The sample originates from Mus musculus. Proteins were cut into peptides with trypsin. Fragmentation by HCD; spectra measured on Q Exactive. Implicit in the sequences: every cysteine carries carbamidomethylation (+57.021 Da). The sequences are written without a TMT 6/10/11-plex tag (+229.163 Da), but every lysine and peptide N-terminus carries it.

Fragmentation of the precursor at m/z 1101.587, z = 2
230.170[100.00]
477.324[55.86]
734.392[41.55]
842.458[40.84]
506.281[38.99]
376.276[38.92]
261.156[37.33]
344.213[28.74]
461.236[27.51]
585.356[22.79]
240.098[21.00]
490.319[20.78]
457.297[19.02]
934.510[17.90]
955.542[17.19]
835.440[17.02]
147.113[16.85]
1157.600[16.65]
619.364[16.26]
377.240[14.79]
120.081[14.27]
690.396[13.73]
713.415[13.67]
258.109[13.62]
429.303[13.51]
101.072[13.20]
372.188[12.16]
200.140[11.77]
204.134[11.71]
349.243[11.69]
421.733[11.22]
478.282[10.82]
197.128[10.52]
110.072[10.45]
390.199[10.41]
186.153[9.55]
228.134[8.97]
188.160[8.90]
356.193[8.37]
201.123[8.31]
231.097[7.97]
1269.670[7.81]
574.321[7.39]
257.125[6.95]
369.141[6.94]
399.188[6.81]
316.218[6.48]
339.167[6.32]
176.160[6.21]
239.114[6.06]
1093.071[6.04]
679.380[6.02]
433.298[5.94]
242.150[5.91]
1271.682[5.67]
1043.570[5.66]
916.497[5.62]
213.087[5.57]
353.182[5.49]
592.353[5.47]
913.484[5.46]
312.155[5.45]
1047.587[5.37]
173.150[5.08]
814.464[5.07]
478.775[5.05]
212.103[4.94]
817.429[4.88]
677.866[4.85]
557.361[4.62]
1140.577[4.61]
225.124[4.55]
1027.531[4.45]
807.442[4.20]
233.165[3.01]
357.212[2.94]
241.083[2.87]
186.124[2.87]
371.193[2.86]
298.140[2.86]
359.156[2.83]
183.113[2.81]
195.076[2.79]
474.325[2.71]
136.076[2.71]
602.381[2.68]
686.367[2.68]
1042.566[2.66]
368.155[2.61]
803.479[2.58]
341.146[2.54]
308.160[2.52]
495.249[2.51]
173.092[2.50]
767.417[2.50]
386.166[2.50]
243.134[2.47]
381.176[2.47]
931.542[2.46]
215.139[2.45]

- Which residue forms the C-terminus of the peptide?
  K, that is, lysine.

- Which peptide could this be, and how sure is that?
  FQ(+0.98)LDTVLQNFSSDTK
Certainty: 99%

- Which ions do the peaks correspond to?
  101.07 is immonium Q, 120.08 is immonium F, 230.17 is cleaved tag, 349.24 is a1, 356.19 is internal LQN, 376.28 is y1, 377.24 is b1, 477.32 is y2, 478.28 is a2, 506.28 is b2, 592.35 is y3, 619.36 is b3, 679.38 is y4, 734.39 is b4, 807.44 is a5, 817.43 is b5-H2O, 835.44 is b5, 913.48 is y6, 916.50 is b6-H2O, 934.51 is b6, 1027.53 is y7, 1047.59 is b7, 1093.07 is precursor-NH3^2+, 1271.68 is b9-H2O

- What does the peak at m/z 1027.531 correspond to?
  What appears at m/z 1027.531 is y7, namely the last 7 residues (NFSSDTK), charge 1+.

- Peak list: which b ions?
  b1, b2, b3, b4, b5, b6 and b7.

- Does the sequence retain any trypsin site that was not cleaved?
  Missed cleavages: none.

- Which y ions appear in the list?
  y1, y2, y3, y4, y6 and y7.